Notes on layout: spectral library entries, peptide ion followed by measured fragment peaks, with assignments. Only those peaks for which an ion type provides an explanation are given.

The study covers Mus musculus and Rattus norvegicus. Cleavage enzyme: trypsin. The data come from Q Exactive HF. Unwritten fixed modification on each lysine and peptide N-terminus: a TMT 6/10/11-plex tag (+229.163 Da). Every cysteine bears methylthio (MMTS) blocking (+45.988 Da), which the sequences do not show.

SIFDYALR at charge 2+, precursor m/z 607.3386
    112.086 7 imm R-NH3
    120.080 31 imm F
    136.075 52 imm Y
    158.091 22 y1-NH3
    175.118 60 y1
    207.111 9 int YA-CO
    230.169 81 tag ion
    235.106 11 int YA
    251.101 12 int DY-CO
    263.101 7 int FD
    271.175 15 y2-NH3
    279.095 7 int DY
    289.205 14 a1
    317.200 36 b1
    402.289 14 a2
    430.284 22 b2
    522.301 75 y4
    577.349 11 b3
    692.378 100 b4
    784.393 7 y6
    855.439 20 b5
    897.478 10 y7
    926.477 36 b6
    1039.555 7 b7
Confidence: 99%